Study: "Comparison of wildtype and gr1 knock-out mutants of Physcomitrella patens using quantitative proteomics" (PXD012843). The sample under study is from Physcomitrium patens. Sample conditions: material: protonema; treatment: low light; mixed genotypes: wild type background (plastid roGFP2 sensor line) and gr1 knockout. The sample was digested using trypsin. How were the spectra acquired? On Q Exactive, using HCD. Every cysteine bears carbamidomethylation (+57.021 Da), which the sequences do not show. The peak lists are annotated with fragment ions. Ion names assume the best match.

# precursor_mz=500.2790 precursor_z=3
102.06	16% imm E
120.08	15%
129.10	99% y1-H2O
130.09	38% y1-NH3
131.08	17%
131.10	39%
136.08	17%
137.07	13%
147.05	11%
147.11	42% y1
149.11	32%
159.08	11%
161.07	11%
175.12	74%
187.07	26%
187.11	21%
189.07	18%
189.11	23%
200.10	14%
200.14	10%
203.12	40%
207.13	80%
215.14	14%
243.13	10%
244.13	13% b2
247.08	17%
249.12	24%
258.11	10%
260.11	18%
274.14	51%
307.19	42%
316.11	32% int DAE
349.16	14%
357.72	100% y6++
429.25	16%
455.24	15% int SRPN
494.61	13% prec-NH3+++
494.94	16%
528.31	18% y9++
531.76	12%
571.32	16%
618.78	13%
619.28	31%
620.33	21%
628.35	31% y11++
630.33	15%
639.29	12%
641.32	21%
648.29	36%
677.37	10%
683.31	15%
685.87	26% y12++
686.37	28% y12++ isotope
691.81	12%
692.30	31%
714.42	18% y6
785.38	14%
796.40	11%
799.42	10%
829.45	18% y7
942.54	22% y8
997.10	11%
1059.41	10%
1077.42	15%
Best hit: KDAELLDSRPNIK
Reliability: 99%
Also possible: none close
Formula: C64H111N19O22
Precursor mass error: +0.0 ppm
Intensity explained: 34%
Cleavages seen: 7 of 12
Observed mass: 1497.815 Da
Order not shown by the fragments: A3-E4, S8-I12